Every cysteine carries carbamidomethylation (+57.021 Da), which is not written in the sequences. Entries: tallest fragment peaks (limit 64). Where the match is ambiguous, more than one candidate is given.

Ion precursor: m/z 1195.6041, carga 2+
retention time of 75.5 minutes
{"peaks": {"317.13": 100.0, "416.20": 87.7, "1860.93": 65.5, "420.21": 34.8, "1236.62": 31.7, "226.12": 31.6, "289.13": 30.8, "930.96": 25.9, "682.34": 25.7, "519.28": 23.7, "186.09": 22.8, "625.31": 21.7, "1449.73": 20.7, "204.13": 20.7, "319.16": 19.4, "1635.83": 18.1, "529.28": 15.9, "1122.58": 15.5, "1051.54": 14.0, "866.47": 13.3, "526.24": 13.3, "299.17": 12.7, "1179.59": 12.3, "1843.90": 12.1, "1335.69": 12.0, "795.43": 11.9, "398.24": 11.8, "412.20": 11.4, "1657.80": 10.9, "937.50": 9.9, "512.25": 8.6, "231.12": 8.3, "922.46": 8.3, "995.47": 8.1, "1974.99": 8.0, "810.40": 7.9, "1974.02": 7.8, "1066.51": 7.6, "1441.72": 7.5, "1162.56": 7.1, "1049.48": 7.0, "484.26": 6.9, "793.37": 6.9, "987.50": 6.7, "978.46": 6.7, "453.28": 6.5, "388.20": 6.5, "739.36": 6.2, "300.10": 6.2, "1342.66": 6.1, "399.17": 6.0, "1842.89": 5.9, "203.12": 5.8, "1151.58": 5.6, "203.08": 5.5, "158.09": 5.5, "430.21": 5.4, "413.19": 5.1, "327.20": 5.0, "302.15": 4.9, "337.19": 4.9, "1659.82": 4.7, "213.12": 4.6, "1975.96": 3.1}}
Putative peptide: NAMVLPQWNVNANAALYVTN(deam)GK via the M+1 peak
P(correct): 90%
PTMs: deamidation on N20
Elemental formula: C106H165N29O32S
Explained intensity: 80%
Bonds covered: 17 of 21
Organism: Arabidopsis thaliana
Neutral mass: 2389.194 Da (M+1 peak)
Residues the ladder does not order: N1-A2, P6-W8, G21-K22
Assigned peaks: 158.09 (a2), 186.09 (b2), 203.08 (internal AM), 203.12 (internal MV-CO), 204.13 (y2), 226.12 (internal PQ), 231.12 (internal MV), 289.13 (a3), 300.10 (b3-NH3), 302.15 (internal AMV), 317.13 (b3), 319.16 (y3), 388.20 (a4), 399.17 (b4-NH3), 412.20 (internal PQW), 416.20 (b4), 420.21 (y4), 512.25 (b5-NH3), 519.28 (y5), 526.24 (internal PQWN), 529.28 (b5), 625.31 (internal PQWNV), 682.34 (y6), 739.36 (internal PQWNVN), 795.43 (y7), 866.47 (y8), 922.46 (b8-H2O), 930.96 (y17++), 937.50 (y9), 987.50 (y18++), 1051.54 (y10), 1122.58 (y11), 1236.62 (y12), 1335.69 (y13), 1449.73 (y14), 1843.90 (y17-NH3), 1860.93 (y17), 1974.02 (y18)

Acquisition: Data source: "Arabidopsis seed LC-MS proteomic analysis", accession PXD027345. Sample from Arabidopsis thaliana. Conditions of this sample: strain: Columbia-0; material: germinating seeds; genotype: wild type; extract: total protein, chloroform/methanol precipitation, tryptic digest. Proteolysis: trypsin. Acquisition details: instrument Q Exactive HF, fragmentation HCD.